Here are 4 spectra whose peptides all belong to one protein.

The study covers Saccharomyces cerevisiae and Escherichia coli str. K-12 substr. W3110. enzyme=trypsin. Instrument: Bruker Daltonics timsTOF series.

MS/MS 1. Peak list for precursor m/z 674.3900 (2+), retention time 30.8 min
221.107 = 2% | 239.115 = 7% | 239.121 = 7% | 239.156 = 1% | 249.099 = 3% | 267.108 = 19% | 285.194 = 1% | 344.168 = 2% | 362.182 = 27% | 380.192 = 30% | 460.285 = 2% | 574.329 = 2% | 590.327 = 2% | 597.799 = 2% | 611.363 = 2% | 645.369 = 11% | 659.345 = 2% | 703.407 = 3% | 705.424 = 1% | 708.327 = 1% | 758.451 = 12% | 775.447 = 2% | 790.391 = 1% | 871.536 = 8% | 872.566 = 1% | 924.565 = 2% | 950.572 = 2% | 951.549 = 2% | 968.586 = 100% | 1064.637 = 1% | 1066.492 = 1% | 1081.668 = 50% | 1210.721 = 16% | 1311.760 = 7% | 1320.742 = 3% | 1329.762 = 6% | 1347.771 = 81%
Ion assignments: a2 239.115, b2-H2O 249.099, b2 267.108, b3-H2O 362.182, b3 380.192, y4 460.285, y5 574.329, b5 590.327, y6 645.369, b6 703.407, y7 758.451, y8 871.536, y9-H2O 950.572, y9-NH3 951.549, y9 968.586, y10-NH3 1064.637, y10 1081.668, y11 1210.721, prec 1347.771
Rank 1: HELPLIANTIAR (99%)

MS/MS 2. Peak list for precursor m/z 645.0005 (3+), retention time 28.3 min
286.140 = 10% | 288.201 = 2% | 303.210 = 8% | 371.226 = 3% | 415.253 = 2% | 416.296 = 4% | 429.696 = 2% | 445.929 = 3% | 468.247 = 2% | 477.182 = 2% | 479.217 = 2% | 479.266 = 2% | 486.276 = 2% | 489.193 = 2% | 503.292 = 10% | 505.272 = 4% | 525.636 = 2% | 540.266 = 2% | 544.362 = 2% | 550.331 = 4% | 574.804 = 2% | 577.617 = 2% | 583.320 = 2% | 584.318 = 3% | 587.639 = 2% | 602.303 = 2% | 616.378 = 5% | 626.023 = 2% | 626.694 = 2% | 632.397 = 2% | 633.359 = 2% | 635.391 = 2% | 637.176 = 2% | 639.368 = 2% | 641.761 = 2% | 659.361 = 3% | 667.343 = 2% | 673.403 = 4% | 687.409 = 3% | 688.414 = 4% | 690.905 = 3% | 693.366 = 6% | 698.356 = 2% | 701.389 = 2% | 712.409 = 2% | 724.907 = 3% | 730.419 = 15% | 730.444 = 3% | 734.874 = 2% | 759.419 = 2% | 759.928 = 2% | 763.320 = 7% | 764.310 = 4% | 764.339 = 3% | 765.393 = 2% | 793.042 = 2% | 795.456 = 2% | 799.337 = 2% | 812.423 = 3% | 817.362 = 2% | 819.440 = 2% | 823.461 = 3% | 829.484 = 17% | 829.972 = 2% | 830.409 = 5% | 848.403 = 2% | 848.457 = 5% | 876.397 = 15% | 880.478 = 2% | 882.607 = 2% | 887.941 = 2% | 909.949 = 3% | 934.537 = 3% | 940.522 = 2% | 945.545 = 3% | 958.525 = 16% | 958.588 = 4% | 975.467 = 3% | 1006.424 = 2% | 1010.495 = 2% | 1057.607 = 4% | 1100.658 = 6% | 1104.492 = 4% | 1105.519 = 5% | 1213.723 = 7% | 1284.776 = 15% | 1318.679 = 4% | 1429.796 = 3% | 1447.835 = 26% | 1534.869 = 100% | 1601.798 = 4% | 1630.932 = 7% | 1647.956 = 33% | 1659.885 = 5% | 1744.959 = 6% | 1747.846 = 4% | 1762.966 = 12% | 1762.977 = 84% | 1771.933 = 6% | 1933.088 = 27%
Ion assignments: y2 303.210, y7 2+ 415.253, y3 416.296, b8-H2O 2+ 429.696, y4 544.362, b11 2+ 602.303, y5 673.403, y6-H2O 712.409, y6 730.419, b7 763.320, y7 829.484, a8 848.403, y15-NH3 2+ 848.457, b8 876.397, y8-H2O 940.522, y8 958.525, b9 975.467, y9 1057.607, b10 1104.492
Rank 1: GYSHGFNIVEVGEQIRK (99%)

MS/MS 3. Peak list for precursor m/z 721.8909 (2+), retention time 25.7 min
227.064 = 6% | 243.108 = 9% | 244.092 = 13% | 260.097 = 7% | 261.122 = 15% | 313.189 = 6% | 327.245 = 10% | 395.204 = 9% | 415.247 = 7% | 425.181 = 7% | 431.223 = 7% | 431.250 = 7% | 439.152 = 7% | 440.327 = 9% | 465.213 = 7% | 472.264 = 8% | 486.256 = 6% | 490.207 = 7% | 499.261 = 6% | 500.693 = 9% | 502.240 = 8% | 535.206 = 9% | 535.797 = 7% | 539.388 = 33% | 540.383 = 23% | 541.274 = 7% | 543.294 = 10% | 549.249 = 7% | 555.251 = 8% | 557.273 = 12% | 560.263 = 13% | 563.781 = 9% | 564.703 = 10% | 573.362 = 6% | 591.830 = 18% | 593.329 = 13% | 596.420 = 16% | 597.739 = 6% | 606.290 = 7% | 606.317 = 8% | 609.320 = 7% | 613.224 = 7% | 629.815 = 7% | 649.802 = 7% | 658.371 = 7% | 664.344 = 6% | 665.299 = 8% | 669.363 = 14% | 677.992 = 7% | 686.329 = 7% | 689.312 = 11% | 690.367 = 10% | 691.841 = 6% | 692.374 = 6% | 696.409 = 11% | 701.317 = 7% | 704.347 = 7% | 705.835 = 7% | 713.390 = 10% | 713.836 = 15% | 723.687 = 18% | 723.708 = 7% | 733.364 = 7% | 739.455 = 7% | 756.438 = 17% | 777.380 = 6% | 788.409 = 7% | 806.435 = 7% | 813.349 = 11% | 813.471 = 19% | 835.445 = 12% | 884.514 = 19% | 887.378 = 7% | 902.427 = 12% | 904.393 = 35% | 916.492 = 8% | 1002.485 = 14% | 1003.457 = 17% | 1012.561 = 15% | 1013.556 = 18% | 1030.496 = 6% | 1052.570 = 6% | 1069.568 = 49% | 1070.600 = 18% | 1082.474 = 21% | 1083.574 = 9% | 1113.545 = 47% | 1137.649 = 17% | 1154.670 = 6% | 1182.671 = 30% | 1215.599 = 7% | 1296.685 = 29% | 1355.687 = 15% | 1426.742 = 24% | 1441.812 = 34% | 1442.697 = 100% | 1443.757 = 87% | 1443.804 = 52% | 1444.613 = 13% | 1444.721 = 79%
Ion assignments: y2-H2O 243.108, y2-NH3 244.092, y2 261.122, b3 327.245, y4 431.223, b4 440.327, b5 539.388, b12 2+ 591.830, b6 596.420, prec-NH3 2+ 713.390, b7 756.438, b8 813.471, b9 884.514, y9-NH3 887.378, y9 904.393, y10 1003.457, b10 1012.561, b10 13C 1013.556, b11-NH3 1052.570, b11 1069.568, a12 1154.670, b12 1182.671, y12 1215.599, b13 1296.685
Rank 1: KVVIVGC[+57.0215]GAQGLNQ (99%)

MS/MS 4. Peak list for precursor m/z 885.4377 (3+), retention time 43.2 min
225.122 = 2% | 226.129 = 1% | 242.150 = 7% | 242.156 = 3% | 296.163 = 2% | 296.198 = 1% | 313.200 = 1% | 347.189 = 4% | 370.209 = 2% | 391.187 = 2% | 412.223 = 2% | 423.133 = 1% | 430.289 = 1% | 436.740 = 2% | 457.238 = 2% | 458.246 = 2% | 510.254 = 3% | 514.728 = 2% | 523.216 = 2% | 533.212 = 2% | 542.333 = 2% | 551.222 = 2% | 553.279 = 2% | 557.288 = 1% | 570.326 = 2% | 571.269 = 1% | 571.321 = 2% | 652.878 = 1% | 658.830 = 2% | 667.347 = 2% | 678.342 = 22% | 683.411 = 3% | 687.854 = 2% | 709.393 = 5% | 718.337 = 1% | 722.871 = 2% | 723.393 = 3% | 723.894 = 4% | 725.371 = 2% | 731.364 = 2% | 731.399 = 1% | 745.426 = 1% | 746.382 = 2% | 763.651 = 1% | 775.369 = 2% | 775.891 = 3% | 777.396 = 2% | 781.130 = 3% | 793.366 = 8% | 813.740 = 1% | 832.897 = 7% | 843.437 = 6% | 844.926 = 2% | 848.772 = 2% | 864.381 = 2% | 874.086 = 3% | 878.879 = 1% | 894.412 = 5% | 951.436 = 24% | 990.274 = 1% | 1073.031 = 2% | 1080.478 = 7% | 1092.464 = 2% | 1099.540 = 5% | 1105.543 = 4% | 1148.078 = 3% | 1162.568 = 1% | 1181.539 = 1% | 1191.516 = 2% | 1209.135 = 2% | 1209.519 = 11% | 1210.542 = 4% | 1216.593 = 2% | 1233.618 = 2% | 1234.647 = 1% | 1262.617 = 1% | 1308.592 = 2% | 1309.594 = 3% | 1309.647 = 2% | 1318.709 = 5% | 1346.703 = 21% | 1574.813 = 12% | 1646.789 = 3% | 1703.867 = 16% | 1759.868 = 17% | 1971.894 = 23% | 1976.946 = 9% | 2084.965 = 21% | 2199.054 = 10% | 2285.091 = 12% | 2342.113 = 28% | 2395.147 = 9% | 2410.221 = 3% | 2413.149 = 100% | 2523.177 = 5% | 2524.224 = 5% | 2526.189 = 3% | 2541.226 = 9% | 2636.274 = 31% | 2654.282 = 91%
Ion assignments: b2-NH3 225.122, b2 242.150, b3-NH3 296.163, y3 347.189, b4 370.209, internal C[+57.0215]FD 423.133, b5 457.238, y4 510.254, internal C[+57.0215]FDK 551.222, b6 570.326, y6 678.342, b7 683.411, b13 2+ 723.393, b13 2+ 13C 723.894, y7-H2O 775.369, y7 793.366, y15 2+ 832.897, b8 843.437, y8 894.412, y9 951.436, b20 2+ 1073.031, y10 1080.478, y19 2+ 1099.540, b10 1105.543, y21-H2O 2+ 1162.568, y11-H2O 1191.516, y11 1209.519, b11-NH3 1216.593, b11 1233.618, y23-NH3 2+ 1262.617, y12 1308.592, y12 13C 1309.594, a12 1318.709, b12 1346.703, b14 1574.813, y15-H2O 1646.789, b15 1703.867, y17 1971.894, b18 1976.946, y18 2084.965, y20 2285.091, y21 2342.113, y22-H2O 2395.147, y22 2413.149, y23-H2O 2523.177, y23-NH3 2524.224, y23 2541.226, prec 2654.282
Rank 1: LQAGSLLC[+57.0215]FDKLVEEGTDPAYAEK (99%)

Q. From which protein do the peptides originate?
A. Ketol-acid reductoisomerase (NADP(+)) (ilvC, P58256, Escherichia coli).

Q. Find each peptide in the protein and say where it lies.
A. KVVIVGCGAQGLNQ (39-52), GYSHGFNIVEVGEQIRK (129-145), LQAGSLLCFDKLVEEGTDPAYAEK (229-252), HELPLIANTIAR (392-403).

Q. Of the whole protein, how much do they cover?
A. Of the 491 residues in the protein, the peptides cover 67, or 14%.